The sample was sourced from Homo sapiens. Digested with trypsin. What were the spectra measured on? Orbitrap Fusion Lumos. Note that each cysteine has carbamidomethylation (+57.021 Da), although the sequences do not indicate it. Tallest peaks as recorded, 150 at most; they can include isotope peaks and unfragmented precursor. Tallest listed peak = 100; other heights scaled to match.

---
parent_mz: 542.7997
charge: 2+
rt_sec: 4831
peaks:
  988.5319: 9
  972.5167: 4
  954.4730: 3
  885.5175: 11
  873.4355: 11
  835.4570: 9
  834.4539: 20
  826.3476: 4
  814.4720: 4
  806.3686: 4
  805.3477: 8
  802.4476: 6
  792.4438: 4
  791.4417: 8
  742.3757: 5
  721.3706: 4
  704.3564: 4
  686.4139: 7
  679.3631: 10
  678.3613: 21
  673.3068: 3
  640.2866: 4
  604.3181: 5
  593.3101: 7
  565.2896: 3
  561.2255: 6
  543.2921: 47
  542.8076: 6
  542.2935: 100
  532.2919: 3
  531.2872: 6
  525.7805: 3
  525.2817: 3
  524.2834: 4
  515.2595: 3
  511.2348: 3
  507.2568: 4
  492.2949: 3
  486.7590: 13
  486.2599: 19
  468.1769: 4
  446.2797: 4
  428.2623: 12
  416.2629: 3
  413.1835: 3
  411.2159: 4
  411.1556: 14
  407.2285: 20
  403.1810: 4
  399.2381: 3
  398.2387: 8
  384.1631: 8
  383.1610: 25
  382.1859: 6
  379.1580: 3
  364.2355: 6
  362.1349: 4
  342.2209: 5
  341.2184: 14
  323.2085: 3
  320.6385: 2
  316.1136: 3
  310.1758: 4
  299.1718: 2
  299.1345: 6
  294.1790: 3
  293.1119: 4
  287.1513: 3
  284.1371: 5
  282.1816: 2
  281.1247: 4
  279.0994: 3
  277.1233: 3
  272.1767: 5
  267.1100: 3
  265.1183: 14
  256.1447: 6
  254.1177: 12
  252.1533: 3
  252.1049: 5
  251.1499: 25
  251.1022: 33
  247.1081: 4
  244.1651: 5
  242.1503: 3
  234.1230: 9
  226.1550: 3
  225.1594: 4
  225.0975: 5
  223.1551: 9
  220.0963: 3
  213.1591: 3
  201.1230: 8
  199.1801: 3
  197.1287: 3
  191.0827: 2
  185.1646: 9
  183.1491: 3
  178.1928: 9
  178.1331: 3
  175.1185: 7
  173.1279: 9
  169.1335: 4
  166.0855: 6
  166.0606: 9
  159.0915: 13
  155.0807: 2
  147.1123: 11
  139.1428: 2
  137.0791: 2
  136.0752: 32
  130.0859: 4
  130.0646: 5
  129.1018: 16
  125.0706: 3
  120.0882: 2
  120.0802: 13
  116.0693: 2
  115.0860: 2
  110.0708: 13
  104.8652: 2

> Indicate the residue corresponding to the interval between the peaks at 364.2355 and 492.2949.
The gap amounts to 128.0594; the matching residue is glutamine (Q) at residue mass 128.0586.

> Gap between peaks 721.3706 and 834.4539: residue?
A gap of 113.0833 fits leucine or isoleucine (L/I), residue mass 113.0841.

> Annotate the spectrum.
- y1, 147.1123
- y2, 310.1758
- y3, 407.2285
- y4, 593.3101
- y5, 721.3706
- y6, 834.4539
- y7++, 486.2599
- b2, 251.1499
- b3, 364.2355
- b4, 492.2949
- y1-H2O, 129.1018
- y1-NH3, 130.0859
- y7-NH3, 954.4730
- a2, 223.1551
- LQWP internal, 525.2817
- HLQW internal, 565.2896
- imm. H, 110.0708
- imm. Y, 136.0752
- imm. W, 159.0915
- imm. Y iso1, 137.0791
- b2 iso1, 252.1533
- y7++ iso1, 486.7590
- y6 iso1, 835.4570

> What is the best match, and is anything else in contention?
LHLQWPYK 99%

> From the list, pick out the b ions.
b2, b3 and b4.

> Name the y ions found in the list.
y1, y2, y3, y4, y5, y6 and y7.

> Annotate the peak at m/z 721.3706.
You are looking at y5 at m/z 721.3706, which corresponds to the last 5 residues (QWPYK), charge 1+.

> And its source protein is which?
Integrin alpha-V (ITGAV, P06756), residues 825 to 832.